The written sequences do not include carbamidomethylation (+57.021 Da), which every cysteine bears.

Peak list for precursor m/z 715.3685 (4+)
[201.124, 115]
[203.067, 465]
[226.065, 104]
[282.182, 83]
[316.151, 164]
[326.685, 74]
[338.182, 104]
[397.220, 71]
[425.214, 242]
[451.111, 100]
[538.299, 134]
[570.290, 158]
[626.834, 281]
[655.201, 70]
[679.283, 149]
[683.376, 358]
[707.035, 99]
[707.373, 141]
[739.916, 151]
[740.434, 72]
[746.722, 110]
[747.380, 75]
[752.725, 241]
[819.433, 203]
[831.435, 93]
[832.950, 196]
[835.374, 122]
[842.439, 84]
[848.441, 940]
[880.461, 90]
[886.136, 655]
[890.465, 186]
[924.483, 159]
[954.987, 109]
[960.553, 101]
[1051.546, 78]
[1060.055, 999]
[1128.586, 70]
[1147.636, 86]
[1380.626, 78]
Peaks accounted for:
- y5^2, 326.685
- y9^2, 570.290
- y10^2 +L, 626.834
- y11^2 +L, 683.376
- y12^2 +I, 739.916
- y14^2 +GE, 832.950
- y15^2 +N[Deamidated], 890.465
- y16^2 +E, 954.987
- y18^2 +PL, 1060.055
- y18^3, 707.035
- y19^2 +H, 1128.586
- y19^3, 752.725
- y21^3 +SI, 819.433
- y22^3 +S, 848.441
- y23^3 +L, 886.136
- y24^3 +D, 924.483
- b2 +SD, 203.067
- b3 +L, 316.151
- b13, 1380.626
- y18-NH3^2, 1051.546
- int. LS, 201.124
- int. SIH, 338.182
- int. SSIH, 425.214
- y18^3 iso1, 707.373
Plausible peptides:
1. SDLSSIHPLEN[Deamidated]GEILLNLMEHRPSR (confidence 0.99)
PTMs: deamidation on N11; Calculated monoisotopic mass: 2857.4392 Da; Explained intensity: 80%; Bonds covered: 14 of 24; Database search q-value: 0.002; Taxon: Pristionchus pacificus

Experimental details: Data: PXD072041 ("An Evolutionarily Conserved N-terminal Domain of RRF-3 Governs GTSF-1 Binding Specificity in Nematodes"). Species in the dataset: Caenorhabditis briggsae and Pristionchus pacificus. Conditions of this sample: material: whole animals (gravid adults); genotype: wild type; treatment: IgG control (rabbit IgG); time: adult; extract: immunoprecipitation. enzyme=trypsin. The spectra come from Q Exactive Plus, and fragmentation was by HCD.